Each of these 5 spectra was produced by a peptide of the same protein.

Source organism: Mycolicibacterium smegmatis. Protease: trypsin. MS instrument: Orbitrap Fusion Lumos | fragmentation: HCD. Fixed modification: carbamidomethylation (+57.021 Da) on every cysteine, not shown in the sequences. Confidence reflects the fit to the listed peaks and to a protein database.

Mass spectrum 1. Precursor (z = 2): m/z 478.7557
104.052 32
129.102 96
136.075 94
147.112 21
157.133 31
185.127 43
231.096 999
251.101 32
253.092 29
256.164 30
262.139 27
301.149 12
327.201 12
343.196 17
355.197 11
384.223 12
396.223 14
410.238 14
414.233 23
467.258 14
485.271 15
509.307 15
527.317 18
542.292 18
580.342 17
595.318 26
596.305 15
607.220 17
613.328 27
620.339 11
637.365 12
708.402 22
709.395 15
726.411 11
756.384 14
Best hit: LAAAQTGLPD, 0.99
Fragment ions:
m/z 157.13: a2
m/z 185.13: b2
m/z 231.10: y2
m/z 256.16: b3
m/z 301.15: int(AQT)
m/z 327.20: b4
m/z 595.32: b7-H2O
m/z 596.31: b7-NH3
m/z 613.33: b7
m/z 708.40: b8-H2O
m/z 726.41: b8

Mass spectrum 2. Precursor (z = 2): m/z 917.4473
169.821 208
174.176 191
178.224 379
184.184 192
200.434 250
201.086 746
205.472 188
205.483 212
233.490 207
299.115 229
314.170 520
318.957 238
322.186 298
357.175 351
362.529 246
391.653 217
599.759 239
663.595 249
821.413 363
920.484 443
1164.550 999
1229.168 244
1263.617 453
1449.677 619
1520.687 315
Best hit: AEIAGEVDEVEEQLFR, 0.99
Fragment ions:
m/z 201.09: b2
m/z 314.17: b3
m/z 322.19: y2
m/z 357.18: int(AGEV)
m/z 821.41: y6
m/z 920.48: y7
m/z 1164.55: y9
m/z 1263.62: y10
m/z 1449.68: y12

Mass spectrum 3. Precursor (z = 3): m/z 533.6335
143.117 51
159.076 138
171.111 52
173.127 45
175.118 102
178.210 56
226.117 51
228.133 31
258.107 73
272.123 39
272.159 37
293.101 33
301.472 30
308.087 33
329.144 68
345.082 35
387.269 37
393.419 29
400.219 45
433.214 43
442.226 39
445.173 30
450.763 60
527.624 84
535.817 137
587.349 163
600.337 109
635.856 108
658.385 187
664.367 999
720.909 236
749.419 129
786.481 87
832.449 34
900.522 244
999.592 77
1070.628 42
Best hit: TGLGAEAVNKAAEIVR, 0.99
Fragment ions:
m/z 143.12: int(GL-CO)
m/z 159.08: b2
m/z 171.11: int(GL)
m/z 175.12: y1
m/z 228.13: int(GLG)
m/z 258.11: int(GAE)
m/z 272.12: int(AEA)
m/z 272.16: b3
m/z 329.14: int(GAEA)
m/z 387.27: y3
m/z 400.22: b5
m/z 450.76: y8++
m/z 527.62: p-H2O+++
m/z 535.82: y10++
m/z 587.35: y5
m/z 600.34: y11++
m/z 635.86: y12++
m/z 658.39: y6
m/z 664.37: y13++
m/z 720.91: y14++
m/z 749.42: y15++
m/z 786.48: y7
m/z 900.52: y8
m/z 999.59: y9
m/z 1070.63: y10

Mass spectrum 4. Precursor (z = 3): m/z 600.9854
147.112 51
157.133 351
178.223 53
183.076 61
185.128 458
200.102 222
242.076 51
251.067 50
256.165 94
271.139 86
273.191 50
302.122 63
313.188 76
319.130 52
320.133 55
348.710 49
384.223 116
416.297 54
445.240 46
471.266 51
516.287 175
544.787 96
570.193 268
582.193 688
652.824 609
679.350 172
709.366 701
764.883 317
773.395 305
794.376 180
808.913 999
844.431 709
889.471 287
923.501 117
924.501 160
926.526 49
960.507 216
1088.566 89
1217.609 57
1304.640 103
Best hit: IAAQLSEQAGSEAERIK, 0.99
Fragment ions:
m/z 147.11: y1
m/z 157.13: a2
m/z 185.13: b2
m/z 200.10: int(AQ)
m/z 256.17: b3
m/z 271.14: int(AAQ)
m/z 313.19: int(AQL)
m/z 384.22: b4
m/z 416.30: y3
m/z 445.24: y8++
m/z 544.79: y10++
m/z 652.82: y12++
m/z 709.37: y13++
m/z 764.88: y14-NH3++
m/z 773.40: y14++
m/z 808.91: y15++
m/z 844.43: y16++
m/z 889.47: y8
m/z 960.51: y9
m/z 1088.57: y10
m/z 1217.61: y11
m/z 1304.64: y12

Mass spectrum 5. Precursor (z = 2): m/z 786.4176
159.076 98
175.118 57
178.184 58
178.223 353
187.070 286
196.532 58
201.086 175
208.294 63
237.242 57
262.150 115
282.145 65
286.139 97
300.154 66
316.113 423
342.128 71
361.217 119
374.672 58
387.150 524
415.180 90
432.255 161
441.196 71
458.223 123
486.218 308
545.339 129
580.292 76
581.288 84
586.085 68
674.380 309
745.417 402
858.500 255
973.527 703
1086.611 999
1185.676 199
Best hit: ADEAVIDLAELAVSR, 0.99
Fragment ions:
m/z 159.08: a2
m/z 175.12: y1
m/z 187.07: b2
m/z 201.09: int(EA)
m/z 262.15: y2
m/z 282.15: int(EAV-H2O)
m/z 300.15: int(EAV)
m/z 316.11: b3
m/z 361.22: y3
m/z 387.15: b4
m/z 415.18: int(DEAV)
m/z 432.26: y4
m/z 458.22: a5
m/z 486.22: b5
m/z 545.34: y5
m/z 581.29: b6-H2O
m/z 674.38: y6
m/z 745.42: y7
m/z 858.50: y8
m/z 973.53: y9
m/z 1086.61: y10
m/z 1185.68: y11

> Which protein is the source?
ATP synthase subunit b-delta (atpFH, A0R203).

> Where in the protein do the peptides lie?
IAAQLSEQAGSEAERIK (83-99), TGLGAEAVNKAAEIVR (119-134), AEIAGEVDEVEEQLFR (283-298), ADEAVIDLAELAVSR (357-371), LAAAQTGLPD (436-445).

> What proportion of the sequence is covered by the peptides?
Together they cover 74 out of 445 residues (17%).